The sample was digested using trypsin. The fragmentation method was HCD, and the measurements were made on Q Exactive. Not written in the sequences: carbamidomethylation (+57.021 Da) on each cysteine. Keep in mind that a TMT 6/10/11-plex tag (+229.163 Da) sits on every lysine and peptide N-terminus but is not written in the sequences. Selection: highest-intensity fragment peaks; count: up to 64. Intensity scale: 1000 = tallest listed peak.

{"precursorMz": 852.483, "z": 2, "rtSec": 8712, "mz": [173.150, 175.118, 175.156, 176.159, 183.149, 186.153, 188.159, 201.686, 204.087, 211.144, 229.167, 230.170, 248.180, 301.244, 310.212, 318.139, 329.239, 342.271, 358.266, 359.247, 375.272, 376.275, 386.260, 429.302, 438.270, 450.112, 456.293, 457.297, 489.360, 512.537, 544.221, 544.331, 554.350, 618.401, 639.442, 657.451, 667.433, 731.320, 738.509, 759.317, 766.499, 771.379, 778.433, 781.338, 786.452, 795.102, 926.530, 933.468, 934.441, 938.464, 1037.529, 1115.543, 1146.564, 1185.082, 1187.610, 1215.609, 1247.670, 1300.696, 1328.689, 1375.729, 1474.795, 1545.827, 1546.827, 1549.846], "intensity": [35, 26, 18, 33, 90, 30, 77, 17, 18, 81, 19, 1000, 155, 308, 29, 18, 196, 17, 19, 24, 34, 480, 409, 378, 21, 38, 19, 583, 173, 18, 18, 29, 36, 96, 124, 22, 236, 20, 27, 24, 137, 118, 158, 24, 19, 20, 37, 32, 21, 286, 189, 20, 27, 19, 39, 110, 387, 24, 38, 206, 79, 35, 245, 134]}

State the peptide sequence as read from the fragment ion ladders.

The precursor's neutral mass is 1702.951 Da, given m/z 852.483 and charge 2+.

y series | from C-terminus | start H2O + H+ (19.018):
y1 376.275: +357.257 = K(+229.16)
y2 489.360: +113.085 = L/I
y3 618.401: +129.041 = E
y4 778.433: +160.032 = C(+57.02)
y5 938.464: +160.031 = C(+57.02)
y6 1037.529: +99.065 = V
y8 1247.670: +210.141 = perhaps L/I + P (order unknown)
y? 1375.729: +128.059 = perhaps Q, or A + G (order unknown)
Remainder from the last y ion to MH+: 328.23 = V with the terminal +229.16

We read the b series from the N-terminus, starting from a proton (1.007):
b1 329.239: +328.232 = V with the terminal +229.16
b2 386.260: +57.021 = G
b3 457.297: +71.037 = A
b4 554.350: +97.053 = P
b5 667.433: +113.083 = L/I
b6 766.499: +99.066 = V
b7 926.530: +160.031 = C(+57.02)
b9 1215.609: +289.079 = perhaps C(+57.02) + E (order unknown)
b10 1328.689: +113.080 = L/I
Spacing between the final b ion and MH+ minus water: 357.26 = K(+229.16)

The spectrum is assigned to VGAPLVCCEIK, calculated mass 1702.952 Da. Caveat: nothing in these steps tells L from I.

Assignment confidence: almost certain
Explained peaks: 376.275 -> y1; 489.360 -> y2; 618.401 -> y3; 778.433 -> y4; 938.464 -> y5; 1037.529 -> y6; 1247.670 -> y8; 1375.729 -> y10; 329.239 -> b1; 386.260 -> b2; 457.297 -> b3; 554.350 -> b4; 667.433 -> b5; 766.499 -> b6; 926.530 -> b7; 1215.609 -> b9; 1328.689 -> b10; 359.247 -> y1-NH3; 1300.696 -> y9-H2O; 301.244 -> a1; 358.266 -> a2; 429.302 -> a3; 639.442 -> a5; 738.509 -> a6; 1187.610 -> a9; 183.149 -> internal PL-CO; 211.144 -> internal PL; 310.212 -> internal PLV; 450.112 -> internal CCE; 759.317 -> internal PLVCCE; 230.170 -> cleaved tag